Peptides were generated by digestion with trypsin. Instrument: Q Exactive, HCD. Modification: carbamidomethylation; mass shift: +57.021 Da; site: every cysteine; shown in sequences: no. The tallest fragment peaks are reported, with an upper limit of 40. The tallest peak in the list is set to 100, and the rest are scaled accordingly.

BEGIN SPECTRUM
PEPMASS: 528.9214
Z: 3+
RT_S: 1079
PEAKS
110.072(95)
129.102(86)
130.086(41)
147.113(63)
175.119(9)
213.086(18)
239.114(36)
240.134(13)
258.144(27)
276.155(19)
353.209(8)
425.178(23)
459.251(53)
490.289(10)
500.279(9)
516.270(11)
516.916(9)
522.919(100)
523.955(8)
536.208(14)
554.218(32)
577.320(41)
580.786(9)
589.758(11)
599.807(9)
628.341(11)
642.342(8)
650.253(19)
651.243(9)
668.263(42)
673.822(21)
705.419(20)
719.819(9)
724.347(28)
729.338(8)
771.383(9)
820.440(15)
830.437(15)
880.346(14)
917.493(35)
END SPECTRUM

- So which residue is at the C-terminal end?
  Lysine [K].

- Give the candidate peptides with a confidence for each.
    HTADENPDKSTLEK, near certain

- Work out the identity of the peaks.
  110.072 H immonium; 129.102 y1-18; 130.086 y1-17; 147.113 y1; 213.086 internal PD; 239.114 b2; 258.144 y2-18; 276.155 y2; 353.209 y6^2+; 425.178 b4; 459.251 y8^2+; 490.289 y4; 516.270 y9^2+; 522.919 p-18^3+; 536.208 b5-18; 554.218 b5; 577.320 y5; 580.786 y10^2+; 589.758 b11-18^2+; 642.342 internal PDKSTL; 650.253 b6-18; 651.243 b6-17; 668.263 b6; 673.822 y12^2+; 705.419 y6; 719.819 b13^2+; 724.347 y13^2+; 820.440 y7; 880.346 b8; 917.493 y8

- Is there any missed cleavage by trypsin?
  Cleavage did not occur after K9; the total is 1.

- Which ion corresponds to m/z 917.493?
  mz=917.493; ion=y8; description=the last 8 residues (PDKSTLEK), charge 1+